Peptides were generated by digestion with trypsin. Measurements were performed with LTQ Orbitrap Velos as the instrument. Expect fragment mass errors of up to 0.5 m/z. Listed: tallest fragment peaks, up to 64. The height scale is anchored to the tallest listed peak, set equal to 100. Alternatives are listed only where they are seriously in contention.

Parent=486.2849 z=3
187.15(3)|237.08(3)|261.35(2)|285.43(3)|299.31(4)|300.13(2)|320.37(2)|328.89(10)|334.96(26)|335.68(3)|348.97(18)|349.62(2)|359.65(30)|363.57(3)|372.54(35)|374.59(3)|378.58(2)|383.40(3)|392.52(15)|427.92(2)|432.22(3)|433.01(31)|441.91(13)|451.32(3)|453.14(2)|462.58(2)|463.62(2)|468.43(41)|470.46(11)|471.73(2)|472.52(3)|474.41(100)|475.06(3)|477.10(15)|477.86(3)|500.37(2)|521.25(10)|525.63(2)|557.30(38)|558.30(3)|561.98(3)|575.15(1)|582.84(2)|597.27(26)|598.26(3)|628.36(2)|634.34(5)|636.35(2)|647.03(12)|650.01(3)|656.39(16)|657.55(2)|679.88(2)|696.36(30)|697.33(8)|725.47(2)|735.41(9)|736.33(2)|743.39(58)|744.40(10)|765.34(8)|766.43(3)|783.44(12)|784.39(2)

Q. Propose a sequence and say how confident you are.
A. EYKPPVSVSPLIK 98%

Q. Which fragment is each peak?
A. y7 (743.39); y5 (557.30); y7++ (372.54); b6-H2O (696.36); b5-H2O (597.27); y6 (656.39); b8-H2O++ (441.91); b7-H2O (783.44); b12-H2O++ (647.03); y9++ or y4 (470.46); y6++ (328.89); y7 isotope (744.40); y5 isotope (558.30); y3++ (187.15); y6 isotope (657.55); y11++ (582.84); b7-H2O isotope (784.39)